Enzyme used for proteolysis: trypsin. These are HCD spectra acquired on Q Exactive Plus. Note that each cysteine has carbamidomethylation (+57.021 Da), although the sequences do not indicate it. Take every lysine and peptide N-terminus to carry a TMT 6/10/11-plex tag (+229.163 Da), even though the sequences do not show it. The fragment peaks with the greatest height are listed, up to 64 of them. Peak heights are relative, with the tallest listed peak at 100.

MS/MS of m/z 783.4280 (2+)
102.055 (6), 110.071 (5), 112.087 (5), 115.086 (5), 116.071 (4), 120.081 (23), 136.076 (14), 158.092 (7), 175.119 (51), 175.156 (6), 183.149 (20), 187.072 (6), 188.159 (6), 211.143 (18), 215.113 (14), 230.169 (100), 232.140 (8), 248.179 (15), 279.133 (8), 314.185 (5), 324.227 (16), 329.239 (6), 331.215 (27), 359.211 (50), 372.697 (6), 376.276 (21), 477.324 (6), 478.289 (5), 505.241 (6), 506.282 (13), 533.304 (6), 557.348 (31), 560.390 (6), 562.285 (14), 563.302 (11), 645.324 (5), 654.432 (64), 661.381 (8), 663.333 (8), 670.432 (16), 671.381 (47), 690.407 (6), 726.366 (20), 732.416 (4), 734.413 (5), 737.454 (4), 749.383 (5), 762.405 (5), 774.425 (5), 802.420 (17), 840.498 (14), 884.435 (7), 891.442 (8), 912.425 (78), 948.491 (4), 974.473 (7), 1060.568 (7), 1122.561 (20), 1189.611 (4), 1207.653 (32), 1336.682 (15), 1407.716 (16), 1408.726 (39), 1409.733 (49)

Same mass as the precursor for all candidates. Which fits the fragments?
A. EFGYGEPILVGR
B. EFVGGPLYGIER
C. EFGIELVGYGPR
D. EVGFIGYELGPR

The answer is A. Count the b and y ions that match: 13 for A, 5 for B, 6 for C and 3 for D.

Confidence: very strong, 99%
Annotated peaks: 102.055 [immonium E]; 112.087 [immonium R-17]; 120.081 [immonium F]; 136.076 [immonium Y]; 158.092 [y1-17]; 175.119 [y1]; 183.149 [internal PI-28]; 187.072 [internal GE]; 211.143 [internal PI]; 215.113 [y2-17]; 230.169 [intact tag]; 232.140 [y2]; 314.185 [y3-17]; 324.227 [internal PIL]; 331.215 [y3]; 359.211 [b1]; 478.289 [a2]; 506.282 [b2]; 563.302 [b3]; 654.432 [y6]; 726.366 [b4]; 774.425 [precursor-18^2]; 840.498 [y8]; 884.435 [a6]; 912.425 [b6]; 1060.568 [y10]; 1122.561 [b8]; 1207.653 [y11]